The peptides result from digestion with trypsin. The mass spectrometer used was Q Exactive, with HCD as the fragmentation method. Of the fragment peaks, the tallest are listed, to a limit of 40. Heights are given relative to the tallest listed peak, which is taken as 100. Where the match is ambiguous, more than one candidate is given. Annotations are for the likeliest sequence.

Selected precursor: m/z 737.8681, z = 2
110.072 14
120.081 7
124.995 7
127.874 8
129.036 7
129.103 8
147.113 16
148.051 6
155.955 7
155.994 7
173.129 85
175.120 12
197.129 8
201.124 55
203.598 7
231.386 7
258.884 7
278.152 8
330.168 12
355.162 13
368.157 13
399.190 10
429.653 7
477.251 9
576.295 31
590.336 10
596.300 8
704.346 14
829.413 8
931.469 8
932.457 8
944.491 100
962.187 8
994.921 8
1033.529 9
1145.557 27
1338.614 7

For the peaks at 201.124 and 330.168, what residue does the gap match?
The spacing of 129.044 matches glutamate (E), whose residue mass is 129.043.

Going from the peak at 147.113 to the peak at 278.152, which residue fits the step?
The step is 131.039; methionine (M) has residue mass 131.040 and matches it.

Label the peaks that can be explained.
| m/z | ion |
|---|---|
| 944.491 | y8 |
| 173.129 | a2 |
| 201.124 | b2 |
| 1145.557 | y10 |
| 147.113 | y1 |
| 355.162 | int PEQ |
| 330.168 | b3 |
| 590.336 | y5 |
| 399.190 | b4-H2O |
| 477.251 | y4 |
| 278.152 | y2 |
| 129.103 | y1-H2O |

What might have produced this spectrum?
- SLESNPEQLQAMK, 99%

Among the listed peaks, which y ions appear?
y1, y2, y4, y5, y8 and y10.